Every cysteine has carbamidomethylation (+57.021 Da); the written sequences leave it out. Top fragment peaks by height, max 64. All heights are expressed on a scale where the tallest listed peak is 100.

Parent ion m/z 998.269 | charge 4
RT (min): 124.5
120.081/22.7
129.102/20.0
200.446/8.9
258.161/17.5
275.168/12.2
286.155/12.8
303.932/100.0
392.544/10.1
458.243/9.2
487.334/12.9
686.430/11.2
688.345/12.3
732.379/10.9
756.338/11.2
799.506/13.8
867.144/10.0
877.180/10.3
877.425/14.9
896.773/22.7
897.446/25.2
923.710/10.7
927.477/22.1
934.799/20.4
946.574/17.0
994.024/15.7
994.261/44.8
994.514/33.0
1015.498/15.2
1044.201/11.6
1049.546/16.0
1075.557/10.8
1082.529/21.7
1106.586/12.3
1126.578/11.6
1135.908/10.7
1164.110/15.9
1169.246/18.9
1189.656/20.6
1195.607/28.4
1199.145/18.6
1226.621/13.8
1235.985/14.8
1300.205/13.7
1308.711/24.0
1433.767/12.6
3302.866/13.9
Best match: WVTAKEEDLSSFSIADLKDLSSHQLNEFLAQVLQK
Confidence: fairly high, 90%
PTMs: none
Calculated monoisotopic mass: 3989.0422 Da
Intensity explained: 29%
Backbone bonds with an ion: 10 of 34
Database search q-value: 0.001
From protein: Leukotriene A-4 hydrolase (Lta4h, P24527)
Neutral mass: 3989.047 Da
Order not shown by the fragments: W1-V2, T3-A4, K5-E7, D8-I14, A15-Q24, N26-E27, A30-L33, Q34-K35
Fragment annotation:
120.081: immonium F
896.773: b24+++
1189.656: y10+
129.102: y1-H2O+
1199.145: y21++
258.161: a2+
946.574: y8+
1049.546: y28+++
994.024: precursor-NH3++++
1015.498: b27+++
799.506: y7+
286.155: b2+
275.168: y2+
686.430: y6+
458.243: b4+

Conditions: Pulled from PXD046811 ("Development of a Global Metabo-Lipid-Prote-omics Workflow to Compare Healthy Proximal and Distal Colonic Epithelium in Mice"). Sample: Mus musculus. The protease used was trypsin. Peptides were fragmented with HCD and the spectra were recorded on Q Exactive HF-X.